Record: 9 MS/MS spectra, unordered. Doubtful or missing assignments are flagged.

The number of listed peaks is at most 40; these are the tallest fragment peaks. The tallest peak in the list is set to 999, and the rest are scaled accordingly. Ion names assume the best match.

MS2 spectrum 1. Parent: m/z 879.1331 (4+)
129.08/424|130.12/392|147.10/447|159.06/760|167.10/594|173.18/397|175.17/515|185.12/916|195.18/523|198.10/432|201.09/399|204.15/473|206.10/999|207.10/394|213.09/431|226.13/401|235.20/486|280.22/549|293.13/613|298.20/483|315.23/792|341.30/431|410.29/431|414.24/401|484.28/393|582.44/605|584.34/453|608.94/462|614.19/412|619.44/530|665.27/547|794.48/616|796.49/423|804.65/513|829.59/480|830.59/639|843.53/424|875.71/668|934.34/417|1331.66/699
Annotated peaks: no ion series assigned
What it could be: no peptide assigned
Observed mass: 3512.503 Da

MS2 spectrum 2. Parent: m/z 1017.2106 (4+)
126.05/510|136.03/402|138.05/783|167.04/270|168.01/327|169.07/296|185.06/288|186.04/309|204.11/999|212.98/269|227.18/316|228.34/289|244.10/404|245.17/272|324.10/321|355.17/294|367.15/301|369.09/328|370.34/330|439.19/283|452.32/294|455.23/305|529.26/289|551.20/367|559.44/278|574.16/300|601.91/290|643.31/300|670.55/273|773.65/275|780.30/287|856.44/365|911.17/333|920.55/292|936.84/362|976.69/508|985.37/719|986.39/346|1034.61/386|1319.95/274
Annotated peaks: no ion series assigned
What it could be: unknown
Observed mass: 4064.813 Da

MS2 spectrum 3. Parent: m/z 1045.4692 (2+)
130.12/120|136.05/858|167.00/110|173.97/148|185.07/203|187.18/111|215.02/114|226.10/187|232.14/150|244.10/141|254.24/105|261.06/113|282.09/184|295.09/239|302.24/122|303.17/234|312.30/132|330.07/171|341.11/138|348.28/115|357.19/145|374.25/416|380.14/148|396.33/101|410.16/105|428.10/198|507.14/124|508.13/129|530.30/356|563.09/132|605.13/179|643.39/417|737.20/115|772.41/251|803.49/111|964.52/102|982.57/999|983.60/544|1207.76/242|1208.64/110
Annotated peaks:
- y10, 982.57
- y10 M+1, 983.60
- y7, 643.39
- y4, 374.25
- y6, 530.30
- y8, 772.41
- y12, 1207.76
- y3 or b2, 303.17
- y2, 232.14
- b1, 173.97
- y4-17, 357.19
- y2-17, 215.02
- y12 M+1, 1208.64
- y10-18, 964.52
What it could be:
* (ac)-MENS(ph)PDSPQPLELGVAAGR [60%]
* (ac)-MENSPDS(ph)PQPLELGVAAGR [40%]
Observed mass: 2088.924 Da

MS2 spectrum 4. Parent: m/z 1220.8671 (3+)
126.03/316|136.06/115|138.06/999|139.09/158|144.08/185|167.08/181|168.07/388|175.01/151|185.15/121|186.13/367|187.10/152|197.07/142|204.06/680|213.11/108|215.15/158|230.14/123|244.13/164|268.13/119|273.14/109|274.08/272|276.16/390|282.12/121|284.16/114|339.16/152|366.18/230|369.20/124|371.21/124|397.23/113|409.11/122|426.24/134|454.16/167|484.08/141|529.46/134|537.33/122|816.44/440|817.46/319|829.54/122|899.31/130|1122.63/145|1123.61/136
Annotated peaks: no ion series assigned
What it could be: not identified
Observed mass: 3659.579 Da

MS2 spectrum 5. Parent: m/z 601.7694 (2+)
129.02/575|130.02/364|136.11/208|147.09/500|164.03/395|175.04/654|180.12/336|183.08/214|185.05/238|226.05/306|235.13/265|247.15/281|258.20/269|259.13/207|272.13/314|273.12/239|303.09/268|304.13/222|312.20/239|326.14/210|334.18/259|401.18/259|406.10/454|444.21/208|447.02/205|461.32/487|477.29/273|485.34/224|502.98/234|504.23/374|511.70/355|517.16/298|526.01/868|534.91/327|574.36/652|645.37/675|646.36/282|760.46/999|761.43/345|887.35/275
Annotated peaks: no ion series assigned
What it could be: unidentified
Observed mass: 1201.524 Da

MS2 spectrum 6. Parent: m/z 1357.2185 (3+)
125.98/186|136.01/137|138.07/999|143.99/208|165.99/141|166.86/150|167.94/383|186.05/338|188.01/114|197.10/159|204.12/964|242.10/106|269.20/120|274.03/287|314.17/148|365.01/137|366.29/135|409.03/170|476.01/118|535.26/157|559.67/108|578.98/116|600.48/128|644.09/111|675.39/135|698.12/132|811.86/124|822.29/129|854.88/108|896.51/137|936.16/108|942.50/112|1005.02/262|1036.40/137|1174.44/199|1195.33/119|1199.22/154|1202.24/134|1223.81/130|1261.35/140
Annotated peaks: no ion series assigned
What it could be: no reliable match
Observed mass: 4068.634 Da

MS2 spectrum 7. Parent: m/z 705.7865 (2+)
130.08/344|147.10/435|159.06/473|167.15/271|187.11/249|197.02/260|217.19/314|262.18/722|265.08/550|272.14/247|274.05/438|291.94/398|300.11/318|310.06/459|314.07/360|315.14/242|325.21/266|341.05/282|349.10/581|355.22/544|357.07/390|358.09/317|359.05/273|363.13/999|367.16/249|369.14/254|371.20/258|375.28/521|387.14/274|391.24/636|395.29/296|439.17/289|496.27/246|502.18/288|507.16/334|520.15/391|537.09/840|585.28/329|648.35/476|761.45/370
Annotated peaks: no ion series assigned
What it could be: no reliable match
Observed mass: 1409.558 Da

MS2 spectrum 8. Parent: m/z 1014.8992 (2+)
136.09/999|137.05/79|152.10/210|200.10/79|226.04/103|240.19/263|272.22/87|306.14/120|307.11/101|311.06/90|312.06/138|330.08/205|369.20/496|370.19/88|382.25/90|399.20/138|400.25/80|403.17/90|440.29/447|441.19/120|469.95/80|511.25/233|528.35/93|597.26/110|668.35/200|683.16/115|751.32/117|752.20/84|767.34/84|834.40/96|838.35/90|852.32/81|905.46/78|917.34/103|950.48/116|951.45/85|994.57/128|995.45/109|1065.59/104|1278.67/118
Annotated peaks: no ion series assigned
What it could be: unassigned
Observed mass: 2027.784 Da

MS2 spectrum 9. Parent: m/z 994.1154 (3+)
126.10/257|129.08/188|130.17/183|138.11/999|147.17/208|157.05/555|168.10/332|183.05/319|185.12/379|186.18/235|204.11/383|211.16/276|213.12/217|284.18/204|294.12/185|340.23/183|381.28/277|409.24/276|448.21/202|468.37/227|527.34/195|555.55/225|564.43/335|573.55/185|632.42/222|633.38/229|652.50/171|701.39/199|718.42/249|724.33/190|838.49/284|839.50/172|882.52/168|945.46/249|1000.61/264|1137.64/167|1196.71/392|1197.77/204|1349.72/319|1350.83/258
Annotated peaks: no ion series assigned
What it could be: no peptide assigned
Observed mass: 2979.324 Da

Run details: Source organism: Mus musculus. Instrument used: Orbitrap Fusion Lumos. MS2 resolution: low (0.5 m/z tolerance).